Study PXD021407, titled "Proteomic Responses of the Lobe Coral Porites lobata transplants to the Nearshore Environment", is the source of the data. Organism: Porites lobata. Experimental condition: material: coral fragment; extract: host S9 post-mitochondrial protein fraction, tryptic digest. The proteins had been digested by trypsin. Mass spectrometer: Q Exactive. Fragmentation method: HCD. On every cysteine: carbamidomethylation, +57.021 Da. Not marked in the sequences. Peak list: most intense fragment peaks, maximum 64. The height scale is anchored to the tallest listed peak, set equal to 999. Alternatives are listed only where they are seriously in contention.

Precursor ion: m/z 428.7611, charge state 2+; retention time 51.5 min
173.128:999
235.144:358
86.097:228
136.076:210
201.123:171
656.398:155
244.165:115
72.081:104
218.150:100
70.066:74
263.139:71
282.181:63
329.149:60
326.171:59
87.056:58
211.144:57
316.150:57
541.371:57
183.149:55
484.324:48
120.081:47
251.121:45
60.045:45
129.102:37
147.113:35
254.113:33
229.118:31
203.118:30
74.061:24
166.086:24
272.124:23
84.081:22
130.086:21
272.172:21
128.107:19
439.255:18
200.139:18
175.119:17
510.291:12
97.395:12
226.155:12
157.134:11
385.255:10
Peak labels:
147.113	y1+ +K
218.150	y2+ +A
541.371	y5+ +LPI
656.398	y6+ +D
201.123	b2+ +SL
316.150	b3+ +D
129.102	y1-H2O+
130.086	y1-NH3+
200.139	y2-H2O+
60.045	a1+
173.128	a2+
183.149	internal-LP-CO
211.144	internal-LP
229.118	internal-LD
282.181	internal-PIA
326.171	internal-DLP
439.255	internal-LDLP
70.066	imm P
84.081	imm K-NH3
86.097	imm L/I
Candidate sequences:
1. SLDLPIAK, very likely
Mods: none | Molecular formula: C39H69N9O12 | Share of listed intensity explained: 63% | Bonds covered: 4 of 7 | Neutral mass: 855.508 Da | Termini: one end was not made by the enzyme | Stretches of unproven order: S1-L2, L4-I6